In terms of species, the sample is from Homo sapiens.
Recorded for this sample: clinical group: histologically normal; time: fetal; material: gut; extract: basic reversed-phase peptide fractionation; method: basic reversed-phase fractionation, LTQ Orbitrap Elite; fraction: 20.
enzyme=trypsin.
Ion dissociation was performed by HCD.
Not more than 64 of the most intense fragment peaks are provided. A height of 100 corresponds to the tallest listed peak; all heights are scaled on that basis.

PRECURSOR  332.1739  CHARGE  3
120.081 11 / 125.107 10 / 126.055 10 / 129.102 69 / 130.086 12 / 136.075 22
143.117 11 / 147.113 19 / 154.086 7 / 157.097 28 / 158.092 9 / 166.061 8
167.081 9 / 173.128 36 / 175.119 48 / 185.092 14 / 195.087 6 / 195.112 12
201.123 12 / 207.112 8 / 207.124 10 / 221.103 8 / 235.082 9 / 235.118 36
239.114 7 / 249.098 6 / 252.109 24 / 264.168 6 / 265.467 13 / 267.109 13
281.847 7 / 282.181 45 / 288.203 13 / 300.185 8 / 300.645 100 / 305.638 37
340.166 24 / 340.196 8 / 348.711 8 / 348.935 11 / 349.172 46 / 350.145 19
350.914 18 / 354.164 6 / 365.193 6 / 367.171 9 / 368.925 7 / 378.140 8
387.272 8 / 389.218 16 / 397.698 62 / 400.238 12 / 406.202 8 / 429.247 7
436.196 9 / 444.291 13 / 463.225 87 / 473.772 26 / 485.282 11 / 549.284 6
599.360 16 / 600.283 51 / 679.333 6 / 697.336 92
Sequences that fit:
1. LSPPHGGSSR: 99%
Modifications: none; Monoisotopic mass: 993.4992 Da; Error: +0.7 ppm; Protein: Fibronectin type III domain-containing protein 1 (FNDC1, Q4ZHG4); Residues: 719-728; Organism: Homo sapiens; Precursor neutral mass: 993.500 Da
Fragment assignments:
120.081 11 (none) / 125.107 10 (none) / 126.055 10 (none) / 129.102 69 (none) / 130.086 12 (none) / 136.075 22 (none)
143.117 11 (none) / 147.113 19 (none) / 154.086 7 (none) / 157.097 28 (internal SP-CO) / 158.092 9 (y1-NH3) / 166.061 8 (none)
167.081 9 (internal SP-H2O) / 173.128 36 (a2) / 175.119 48 (y1) / 185.092 14 (internal SP) / 195.087 6 (internal HG) / 195.112 12 (internal PP)
201.123 12 (b2) / 207.112 8 (none) / 207.124 10 (internal PH-CO) / 221.103 8 (none) / 235.082 9 (none) / 235.118 36 (internal PH)
239.114 7 (none) / 249.098 6 (none) / 252.109 24 (internal HGG) / 264.168 6 (none) / 265.467 13 (y8³⁺) / 267.109 13 (none)
281.847 7 (none) / 282.181 45 (none) / 288.203 13 (none) / 300.185 8 (none) / 300.645 100 (y6²⁺) / 305.638 37 (none)
340.166 24 (y7-H2O²⁺) / 340.196 8 (none) / 348.711 8 (none) / 348.935 11 (none) / 349.172 46 (y7²⁺) / 350.145 19 (none)
350.914 18 (none) / 354.164 6 (none) / 365.193 6 (none) / 367.171 9 (none) / 368.925 7 (none) / 378.140 8 (none)
387.272 8 (none) / 389.218 16 (none) / 397.698 62 (y8²⁺) / 400.238 12 (none) / 406.202 8 (y4) / 429.247 7 (none)
436.196 9 (internal PHGGS) / 444.291 13 (none) / 463.225 87 (y5) / 473.772 26 (none) / 485.282 11 (none) / 549.284 6 (none)
599.360 16 (none) / 600.283 51 (y6) / 679.333 6 (none) / 697.336 92 (y7)